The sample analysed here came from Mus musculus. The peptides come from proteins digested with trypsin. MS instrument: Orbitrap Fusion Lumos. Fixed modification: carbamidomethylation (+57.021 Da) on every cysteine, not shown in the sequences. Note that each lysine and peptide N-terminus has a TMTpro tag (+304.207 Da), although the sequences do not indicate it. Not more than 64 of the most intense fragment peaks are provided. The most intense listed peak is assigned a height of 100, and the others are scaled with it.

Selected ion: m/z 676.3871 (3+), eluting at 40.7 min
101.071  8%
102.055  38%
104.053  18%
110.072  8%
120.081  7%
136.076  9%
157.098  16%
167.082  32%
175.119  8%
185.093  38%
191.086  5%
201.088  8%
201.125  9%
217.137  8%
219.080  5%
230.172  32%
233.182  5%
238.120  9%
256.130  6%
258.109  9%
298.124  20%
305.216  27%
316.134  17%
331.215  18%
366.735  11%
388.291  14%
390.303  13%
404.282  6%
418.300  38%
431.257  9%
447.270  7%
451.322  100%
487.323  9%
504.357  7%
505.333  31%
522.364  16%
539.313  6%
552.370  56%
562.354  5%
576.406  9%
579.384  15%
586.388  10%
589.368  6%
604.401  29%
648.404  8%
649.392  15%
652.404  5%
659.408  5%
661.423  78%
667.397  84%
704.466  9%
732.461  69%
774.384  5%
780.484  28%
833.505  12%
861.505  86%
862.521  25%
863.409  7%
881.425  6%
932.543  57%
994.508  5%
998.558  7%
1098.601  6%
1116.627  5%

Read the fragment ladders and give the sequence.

At charge 3+, a precursor m/z of 676.3871 gives a neutral mass of 2026.139 Da.

y ions in order from the C-terminus, measured from water plus a proton (19.018):
y1 451.322: +432.304 = K(+304.21)
y2 552.370: +101.048 = T
y3 667.397: +115.027 = D
y4 780.484: +113.087 = L/I
y6 998.558: +218.074 = possibly A + M(+15.99), or M + S (order not shown)
From the last y ion to the intact peptide (MH+): 1028.59 = an open gap

b series (read from the N-terminus; start 1.007, a proton):
b1 418.300: +417.293 = L/I with the terminal +304.21
b2 505.333: +87.033 = S
b3 604.401: +99.068 = V
b4 661.423: +57.022 = G
b5 732.461: +71.038 = A
b6 861.505: +129.044 = E
b7 932.543: +71.038 = A
b9 1116.627: +184.084 = possibly P + S (order not shown)

Given the precursor mass, the b ion at 932.543 and the y ion at 998.558 break bonds that are 97.05 apart: P
Given the precursor mass, the b ion at 1116.627 and the y ion at 998.558 break bonds that are 87.03 apart: S
Given the precursor mass, the b ion at 1116.627 and the y ion at 780.484 break bonds that are 131.04 apart: M

ISVGAEAPSMIDTK, calculated mass 2026.127 Da, is the peptide that was matched. The mass differences alone cannot distinguish L from I.

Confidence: 99%
Peaks accounted for: y(1) at 451.322 | y(2) at 552.370 | y(3) at 667.397 | y(4) at 780.484 | y(6) at 998.558 | b(1) at 418.300 | b(2) at 505.333 | b(3) at 604.401 | b(4) at 661.423 | b(5) at 732.461 | b(6) at 861.505 | b(7) at 932.543 | b(9) at 1116.627 | y(3)-H2O at 649.392 | b(2)-H2O at 487.323 | b(3)-H2O at 586.388 | a(1) at 390.303 | a(3) at 576.406 | a(5) at 704.466 | a(6) at 833.505 | int(VG) at 157.098 | int(PS-H2O) at 167.082 | int(PS) at 185.093 | int(SM-CO) at 191.086 | int(AE) at 201.088 | int(SM) at 219.080 | int(APS-H2O) at 238.120 | int(APS) at 256.130 | int(GAE) at 258.109 | int(PSM-H2O) at 298.124 | int(PSM) at 316.134 | Imm-E at 102.055 | Imm-M at 104.053 | tag ion at 305.216